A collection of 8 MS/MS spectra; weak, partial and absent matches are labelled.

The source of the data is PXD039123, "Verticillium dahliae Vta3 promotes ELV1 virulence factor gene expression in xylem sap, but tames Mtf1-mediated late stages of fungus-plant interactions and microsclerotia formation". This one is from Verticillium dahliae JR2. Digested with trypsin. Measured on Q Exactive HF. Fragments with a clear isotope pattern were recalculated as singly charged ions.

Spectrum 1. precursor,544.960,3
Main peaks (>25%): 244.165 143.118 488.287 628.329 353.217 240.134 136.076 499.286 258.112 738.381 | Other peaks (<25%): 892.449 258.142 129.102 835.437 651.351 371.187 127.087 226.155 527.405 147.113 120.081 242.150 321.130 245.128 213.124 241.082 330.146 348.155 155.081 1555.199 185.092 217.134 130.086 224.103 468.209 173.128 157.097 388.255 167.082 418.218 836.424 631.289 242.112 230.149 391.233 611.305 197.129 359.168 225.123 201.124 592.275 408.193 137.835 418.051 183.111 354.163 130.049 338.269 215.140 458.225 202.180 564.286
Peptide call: (cam)-LSIQELGPSYPFPK
Conf.: moderate, 75%
Peak labels: imm. F (120.081) | internal-GP-CO (127.087) | y1-H2O (129.102) | y1-NH3 (130.086) | imm. Y (136.076) | a1 (143.118) | y1 (147.113) | internal-GP (155.081) | internal-PS-CO (157.097) | internal-PS-H2O (167.082) | internal-SI-CO (173.128) | internal-SI-H2O (183.111) | internal-PS (185.092) | internal-SI (201.124) | internal-PF-CO (217.134) | internal-GPS-H2O (224.103) | y2-H2O (226.155) | a2 (230.149) | b2-H2O (240.134) | internal-GPS (242.112) | internal-IQ (242.150) | y2 (244.165) | internal-PF (245.128) | b2 (258.142) | internal-PSY-H2O (330.146) | internal-PSY (348.155) | b3-H2O (353.217) | y3 (391.233) | internal-YPF (408.193) | y7 2+ (418.218) | internal-SIQE (458.225) | y4 (488.287) | b4 (499.286) | internal-PSYPF (592.275) | b5-NH3 (611.305) | b5 (628.329) | y5 (651.351) | y6 (738.381) | y7 (835.437) | y8 (892.449)

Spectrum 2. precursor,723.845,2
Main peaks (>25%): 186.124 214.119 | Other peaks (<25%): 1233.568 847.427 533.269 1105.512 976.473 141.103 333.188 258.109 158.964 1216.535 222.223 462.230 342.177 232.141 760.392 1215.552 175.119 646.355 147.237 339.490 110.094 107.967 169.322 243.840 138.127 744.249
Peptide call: (cam)-GVQEESNLAETGR
Conf.: moderate, 65%
Peak labels: y1 (175.119) | a2 (186.124) | b2 (214.119) | y2 (232.141) | internal-QE (258.109) | y3 (333.188) | b3 (342.177) | y4 (462.230) | y5 (533.269) | y6 (646.355) | y7 (760.392) | y8 (847.427) | y9 (976.473) | y10 (1105.512) | b11 (1215.552) | y11-NH3 (1216.535) | y11 (1233.568)

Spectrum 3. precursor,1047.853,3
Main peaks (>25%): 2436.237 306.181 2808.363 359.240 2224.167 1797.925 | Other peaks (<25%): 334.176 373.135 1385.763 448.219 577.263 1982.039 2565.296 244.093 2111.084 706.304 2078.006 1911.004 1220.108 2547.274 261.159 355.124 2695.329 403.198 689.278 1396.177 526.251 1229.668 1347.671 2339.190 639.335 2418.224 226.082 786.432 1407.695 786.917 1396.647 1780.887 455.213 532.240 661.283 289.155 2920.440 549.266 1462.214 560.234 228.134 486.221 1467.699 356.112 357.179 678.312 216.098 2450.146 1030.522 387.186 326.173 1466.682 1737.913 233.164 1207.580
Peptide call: (cam)-YLNEEPDLEALPEADRPAFQAQLDALR
Conf.: moderate, 75%
Peak labels: internal-NE-CO (216.098) | internal-NE-H2O (226.082) | internal-LN (228.134) | internal-NE (244.093) | a2 (306.181) | internal-PDL (326.173) | b2 (334.176) | internal-NEE-H2O (355.124) | internal-LNE (357.179) | y3 (359.240) | internal-NEE (373.135) | b3 (448.219) | internal-EPDL (455.213) | internal-LNEE (486.221) | internal-PDLEA (526.251) | a4 (549.266) | b4-NH3 (560.234) | b4 (577.263) | internal-PDLEAL (639.335) | a5 (678.312) | b5-NH3 (689.278) | b5 (706.304) | y11 (1229.668) | y24 2+ (1347.671) | y12 (1385.763) | y25-NH3 2+ (1396.177) | y16-NH3 (1780.887) | y16 (1797.925) | y17 (1911.004) | y18 (1982.039) | y19 (2111.084) | y20 (2224.167) | y21 (2339.190) | y22-H2O (2418.224) | y22 (2436.237) | y23-H2O (2547.274) | y23 (2565.296) | y25 (2808.363)

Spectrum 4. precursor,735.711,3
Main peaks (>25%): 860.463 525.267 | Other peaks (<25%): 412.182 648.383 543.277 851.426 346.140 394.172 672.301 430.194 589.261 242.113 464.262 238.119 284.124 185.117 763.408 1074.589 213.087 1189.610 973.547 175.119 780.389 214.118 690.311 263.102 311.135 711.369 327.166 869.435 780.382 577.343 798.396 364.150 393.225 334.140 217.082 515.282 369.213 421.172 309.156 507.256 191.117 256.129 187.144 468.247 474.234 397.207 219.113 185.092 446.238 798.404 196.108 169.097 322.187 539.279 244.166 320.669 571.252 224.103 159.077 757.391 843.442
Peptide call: (cam)-PSSTLPASAFDTIPDAIAAFR
Conf.: moderate, 75%
Peak labels: internal-AS (159.077) | internal-PA (169.097) | y1 (175.119) | internal-PD-CO (185.092) | internal-AF-CO (191.117) | internal-PD (213.087) | a2 (214.118) | internal-DT (217.082) | internal-AF (219.113) | b2-H2O (224.103) | internal-PAS-H2O (238.119) | b2 (242.113) | internal-PAS (256.129) | internal-FD (263.102) | internal-PDA (284.124) | b3-H2O (311.135) | y2 (322.187) | internal-PASA (327.166) | internal-AFD (334.140) | internal-FDT-H2O (346.140) | internal-FDT (364.150) | internal-LPAS (369.213) | y3 (393.225) | internal-IPDA (397.207) | b4-H2O (412.182) | internal-SAFD (421.172) | b4 (430.194) | y4 (464.262) | internal-PDAIA (468.247) | internal-PASAF (474.234) | a5 (515.282) | b5-H2O (525.267) | internal-PDAIAA (539.279) | b5 (543.277) | y5 (577.343) | internal-PASAFD (589.261) | y6 (648.383) | b7 (711.369) | y7 (763.408) | b8-H2O (780.389) | b8 (798.396) | y8-NH3 (843.442) | b9-H2O (851.426) | y8 (860.463) | b9 (869.435) | y9 (973.547) | y10 (1074.589)

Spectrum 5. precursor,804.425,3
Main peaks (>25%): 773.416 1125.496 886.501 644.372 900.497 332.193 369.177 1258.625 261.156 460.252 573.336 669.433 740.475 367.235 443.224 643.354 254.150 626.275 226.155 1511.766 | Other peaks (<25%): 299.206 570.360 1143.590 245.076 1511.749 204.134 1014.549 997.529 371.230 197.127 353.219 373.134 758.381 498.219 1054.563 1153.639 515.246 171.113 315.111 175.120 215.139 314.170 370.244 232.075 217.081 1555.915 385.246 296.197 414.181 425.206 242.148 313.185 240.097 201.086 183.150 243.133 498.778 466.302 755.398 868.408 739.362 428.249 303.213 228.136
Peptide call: (cam)-LKASLVAC(cam)PGVDEQLEALQAGGK
Conf.: low, 60%
Runners-up: LK(cam)ASLVAC(cam)PGVDEQLEALQAGGK (very low, 20%)
The doubt is over which residue is modified.
Peak labels under the best match: b1 (171.113) | internal-EA (201.086) | y2 (204.134) | internal-LE-CO (215.139) | internal-DE-CO (217.081) | internal-AC(cam) (232.075) | internal-QL (242.148) | internal-LE (243.133) | internal-DE (245.076) | internal-PGV (254.150) | y3 (261.156) | b2 (299.206) | internal-ALQ (313.185) | internal-LEA (314.170) | internal-C(cam)PG (315.111) | y4 (332.193) | b3-NH3 (353.219) | internal-PGVD (369.177) | b3 (370.244) | internal-ASLV (371.230) | internal-DEQ (373.134) | internal-C(cam)PGV (414.181) | y5-NH3 (443.224) | y5 (460.252) | internal-PGVDE (498.219) | y10-H2O 2+ (498.778) | b5 (570.360) | y6 (573.336) | internal-PGVDEQ (626.275) | y7 (644.372) | b6 (669.433) | y8-H2O (755.398) | y8 (773.416) | y9 (886.501) | b8 (900.497) | y10-NH3 (997.529) | y10 (1014.549) | b10 (1054.563) | y11 (1143.590) | b11 (1153.639) | y12 (1258.625) | y15 (1511.766)

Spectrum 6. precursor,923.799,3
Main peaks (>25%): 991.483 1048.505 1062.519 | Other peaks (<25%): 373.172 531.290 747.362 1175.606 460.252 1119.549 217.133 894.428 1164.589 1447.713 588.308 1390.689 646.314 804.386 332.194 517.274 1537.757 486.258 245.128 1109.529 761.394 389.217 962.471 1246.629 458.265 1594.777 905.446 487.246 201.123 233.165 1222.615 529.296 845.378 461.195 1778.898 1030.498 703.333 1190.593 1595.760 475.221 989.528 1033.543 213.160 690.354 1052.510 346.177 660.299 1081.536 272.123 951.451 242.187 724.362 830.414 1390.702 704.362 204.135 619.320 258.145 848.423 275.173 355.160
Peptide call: TGVDIPIH(cam)VDAASGGFIAPFTDAGAGGAK
Conf.: moderate, 65%
Peak labels: y2-NH3 (201.123) | internal-PF-CO (217.133) | internal-PF (245.128) | b3 (258.145) | internal-GVD (272.123) | y3 (275.173) | y4 (332.194) | internal-PFT (346.177) | b4-H2O (355.160) | b4 (373.172) | internal-GFIA (389.217) | y6 (460.252) | b5 (486.258) | y11-H2O 2+ (487.246) | y7 (531.290) | b11 2+ (588.308) | internal-PIH(cam)VD (619.320) | y8 (646.314) | y15 2+ (690.354) | b15 2+ (724.362) | y9 (747.362) | y10 (894.428) | b9 (989.528) | y11 (991.483) | y12 (1062.519) | b11 (1175.606) | y25-NH3 2+ (1190.593) | b12 (1246.629) | b14 (1390.702) | b15 (1447.713) | b16 (1594.777) | b18 (1778.898)

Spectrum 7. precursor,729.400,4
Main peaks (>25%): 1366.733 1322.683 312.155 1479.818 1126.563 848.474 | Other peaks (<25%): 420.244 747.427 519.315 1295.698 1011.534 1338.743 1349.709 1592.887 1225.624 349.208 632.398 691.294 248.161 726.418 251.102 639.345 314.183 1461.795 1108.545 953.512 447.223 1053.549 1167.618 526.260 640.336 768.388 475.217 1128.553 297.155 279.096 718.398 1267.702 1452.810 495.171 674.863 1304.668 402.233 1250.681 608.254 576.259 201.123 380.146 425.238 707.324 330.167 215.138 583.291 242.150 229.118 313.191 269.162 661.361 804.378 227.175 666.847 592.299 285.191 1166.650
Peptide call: KANPDLEK(cam)TLGAAIIPVDYTDIVATTK
Conf.: moderate, 70%
Peak labels: internal-DL-CO (201.123) | internal-TL (215.138) | internal-II (227.175) | internal-DL (229.118) | internal-LGA (242.150) | y2 (248.161) | internal-DY-CO (251.102) | internal-DY (279.096) | b3-NH3 (297.155) | internal-PVD (312.155) | b3 (314.183) | internal-TDI (330.167) | y3 (349.208) | internal-DYT (380.146) | y4-H2O (402.233) | y4 (420.244) | internal-IPVD (425.238) | internal-PVDY (475.217) | internal-DYTD (495.171) | y5 (519.315) | b5 (526.260) | y6 (632.398) | b6 (639.345) | b13-H2O 2+ (674.863) | internal-PVDYTD (691.294) | y7 (747.427) | b7 (768.388) | y8 (848.474) | b8 (953.512) | y9 (1011.534) | y10-H2O (1108.545) | y10 (1126.563) | y11 (1225.624) | a12 (1267.702) | b12 (1295.698) | y12-H2O (1304.668) | y12 (1322.683) | a13 (1338.743) | b13-NH3 (1349.709) | b13 (1366.733) | b14-H2O (1461.795) | b14 (1479.818) | b15 (1592.887)

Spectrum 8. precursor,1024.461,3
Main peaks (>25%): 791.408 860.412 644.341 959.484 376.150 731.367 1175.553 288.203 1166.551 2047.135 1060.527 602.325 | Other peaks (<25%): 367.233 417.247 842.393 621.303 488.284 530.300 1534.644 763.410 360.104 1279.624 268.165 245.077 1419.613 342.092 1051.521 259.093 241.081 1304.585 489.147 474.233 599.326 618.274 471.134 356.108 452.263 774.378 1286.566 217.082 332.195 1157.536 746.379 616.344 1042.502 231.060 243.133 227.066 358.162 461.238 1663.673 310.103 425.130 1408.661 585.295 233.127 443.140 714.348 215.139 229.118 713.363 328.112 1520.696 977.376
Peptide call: (cam)-IPVYNFPYDIEEDDEDTVEENAELR
Conf.: moderate, 75%
Peak labels: internal-IE-CO (215.139) | internal-DT (217.082) | internal-ED-H2O (227.066) | internal-DI (229.118) | internal-DD (231.060) | internal-EE-H2O (241.081) | internal-IE (243.133) | internal-ED (245.077) | internal-EE (259.093) | b2 (268.165) | y2 (288.203) | internal-EDD-H2O (342.092) | internal-DIE (358.162) | internal-EDD (360.104) | b3 (367.233) | internal-PYD (376.150) | y3 (417.247) | internal-PVYN (474.233) | y4 (488.284) | internal-EEDD (489.147) | b4 (530.300) | y5-NH3 (585.295) | y5 (602.325) | a5 (616.344) | internal-PYDIE (618.274) | internal-PVYNF (621.303) | b5 (644.341) | y6-H2O (713.363) | y6-NH3 (714.348) | y6 (731.367) | a6 (763.410) | b6-NH3 (774.378) | b6 (791.408) | y7-H2O (842.393) | y7 (860.412) | y8 (959.484) | y9-H2O (1042.502) | b8 (1051.521) | y9 (1060.527) | y10-H2O (1157.536) | b9 (1166.551) | y10 (1175.553) | b10 (1279.624) | y11-H2O (1286.566) | y11 (1304.585) | b11 (1408.661) | y12 (1419.613) | b12-NH3 (1520.696) | y13 (1534.644) | y14 (1663.673)